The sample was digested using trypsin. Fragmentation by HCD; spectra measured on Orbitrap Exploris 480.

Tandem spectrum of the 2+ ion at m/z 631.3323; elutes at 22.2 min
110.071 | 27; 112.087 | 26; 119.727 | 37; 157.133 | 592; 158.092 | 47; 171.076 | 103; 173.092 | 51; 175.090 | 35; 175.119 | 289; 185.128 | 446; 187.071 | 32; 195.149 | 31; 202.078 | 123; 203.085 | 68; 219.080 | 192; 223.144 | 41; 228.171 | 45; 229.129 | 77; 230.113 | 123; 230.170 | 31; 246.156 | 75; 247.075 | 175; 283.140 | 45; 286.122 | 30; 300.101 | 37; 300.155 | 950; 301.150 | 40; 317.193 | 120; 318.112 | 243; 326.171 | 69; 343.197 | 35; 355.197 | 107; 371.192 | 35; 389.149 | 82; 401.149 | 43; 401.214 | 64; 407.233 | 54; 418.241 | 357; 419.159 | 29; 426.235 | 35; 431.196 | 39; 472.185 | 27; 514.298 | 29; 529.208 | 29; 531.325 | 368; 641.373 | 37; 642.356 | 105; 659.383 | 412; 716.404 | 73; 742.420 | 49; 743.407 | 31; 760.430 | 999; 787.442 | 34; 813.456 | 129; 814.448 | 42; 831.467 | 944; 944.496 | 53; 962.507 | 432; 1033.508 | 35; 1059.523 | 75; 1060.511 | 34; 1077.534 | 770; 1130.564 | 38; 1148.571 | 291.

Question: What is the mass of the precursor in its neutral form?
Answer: Multiplying (m/z − 1.00728) by 2 gives a neutral mass of 1260.650 Da.

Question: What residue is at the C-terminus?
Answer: Arginine, written R.

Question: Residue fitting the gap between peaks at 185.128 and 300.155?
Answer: Gap 115.027: aspartate (D), residue mass 115.027.

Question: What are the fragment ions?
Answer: 175.12 y1, 246.16 y2, 317.19 y3, 418.24 y4, 531.33 y5, 659.38 y6, 760.43 y7, 831.47 y8, 962.51 y9, 1077.53 y10, 1148.57 y11, 185.13 b2, 300.16 b3, 431.20 b4, 158.09 y1-17, 229.13 y2-17, 401.21 y4-17, 514.30 y5-17, 641.37 y6-18, 642.36 y6-17, 742.42 y7-18, 743.41 y7-17, 813.46 y8-18, 814.45 y8-17, 407.23 y8-18^2+, 944.50 y9-18, 1059.52 y10-18, 1060.51 y10-17, 1130.56 y11-18, 157.13 a2, 173.09 internal-AT, 175.09 internal-MA-28, 187.07 internal-AD, 203.09 internal-MA, 219.08 internal-DM-28, 230.11 internal-TQ, 247.08 internal-DM, 283.14 internal-ATQ-18, 301.15 internal-ATQ, 318.11 internal-ADM, 343.20 internal-TQI, 389.15 internal-ADMA, 419.16 internal-DMAT, 112.09 immonium R-17

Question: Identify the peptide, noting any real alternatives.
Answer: LADMATQITAAR (confidence 99%)